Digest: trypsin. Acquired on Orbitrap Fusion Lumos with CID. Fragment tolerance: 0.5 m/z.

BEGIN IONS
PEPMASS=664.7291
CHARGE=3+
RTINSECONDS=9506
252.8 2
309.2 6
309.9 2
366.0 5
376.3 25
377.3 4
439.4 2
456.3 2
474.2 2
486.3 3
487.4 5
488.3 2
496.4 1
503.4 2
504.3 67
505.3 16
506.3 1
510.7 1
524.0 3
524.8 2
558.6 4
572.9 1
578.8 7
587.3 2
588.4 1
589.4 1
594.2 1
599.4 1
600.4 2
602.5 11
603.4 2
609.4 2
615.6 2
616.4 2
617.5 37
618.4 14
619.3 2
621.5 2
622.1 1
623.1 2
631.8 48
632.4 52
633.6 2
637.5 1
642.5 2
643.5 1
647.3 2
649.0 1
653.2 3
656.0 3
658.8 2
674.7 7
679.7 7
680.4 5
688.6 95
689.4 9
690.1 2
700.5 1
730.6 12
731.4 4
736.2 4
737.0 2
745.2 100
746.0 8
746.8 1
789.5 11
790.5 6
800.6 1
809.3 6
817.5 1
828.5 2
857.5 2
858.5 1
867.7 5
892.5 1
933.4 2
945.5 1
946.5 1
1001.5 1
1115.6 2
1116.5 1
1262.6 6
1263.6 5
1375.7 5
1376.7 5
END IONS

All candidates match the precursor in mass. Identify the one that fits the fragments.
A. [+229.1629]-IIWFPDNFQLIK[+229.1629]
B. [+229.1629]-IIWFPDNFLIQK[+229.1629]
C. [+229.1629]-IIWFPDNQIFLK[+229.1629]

B
Count the b and y ions that match: 12 for A, 17 for B and 9 for C.

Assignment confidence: very strong
Ions assigned: 376.3 (y1), 504.3 (y2), 617.5 (y3), 309.2 (y3++), 730.6 (y4), 366.0 (y4++), 602.5 (y8++), 456.3 (b2), 642.5 (b3), 789.5 (b4), 1115.6 (b7), 558.6 (b7++), 1262.6 (b8), 631.8 (b8++), 1375.7 (b9), 688.6 (b9++), 745.2 (b10++), 809.3 (b11++), 486.3 (y2-H2O), 377.3 (y1 M+1), 505.3 (y2 M+1), 618.4 (y3 M+1), 731.4 (y4 M+1), 790.5 (b4 M+1), 1116.5 (b7 M+1), 1263.6 (b8 M+1), 1376.7 (b9 M+1)